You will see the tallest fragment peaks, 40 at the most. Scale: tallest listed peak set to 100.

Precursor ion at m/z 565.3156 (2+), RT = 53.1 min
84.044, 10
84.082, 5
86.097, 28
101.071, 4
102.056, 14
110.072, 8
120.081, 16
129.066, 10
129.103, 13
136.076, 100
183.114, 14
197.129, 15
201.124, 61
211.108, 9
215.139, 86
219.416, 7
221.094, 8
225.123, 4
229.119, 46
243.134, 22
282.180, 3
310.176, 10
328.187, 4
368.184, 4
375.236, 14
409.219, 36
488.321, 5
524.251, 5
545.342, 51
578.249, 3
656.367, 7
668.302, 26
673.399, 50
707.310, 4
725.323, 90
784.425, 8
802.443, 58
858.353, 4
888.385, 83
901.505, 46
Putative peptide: EVVEQGITRV, 0.99
Modified residues: none
Calculated mass: 1128.6139 Da
Matched intensity: 53%
From protein: Small ribosomal subunit protein mS29 (DAP3, P51398)
Taxon: Homo sapiens
Peaks accounted for: {"internal IT": 215.14, "a2": 201.12, "y7": 802.44, "y5": 545.34, "y6": 673.40, "y8": 901.51, "b2": 229.12, "imm L/I": 86.10, "internal IT-H2O": 197.13, "a1": 102.06, "y3": 375.24, "b3-H2O": 310.18, "imm E-H2O": 84.04, "b2-H2O": 211.11, "y7-H2O": 784.43, "y6-NH3": 656.37, "y4": 488.32, "imm Q": 101.07, "b3": 328.19}

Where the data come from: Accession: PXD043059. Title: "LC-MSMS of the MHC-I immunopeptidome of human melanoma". Sample source (organism): Homo sapiens. Sample details: extract: MHC class I immunoprecipitated peptides. No protease step here; the peptides were measured undigested. What were the spectra measured on? orbitrap.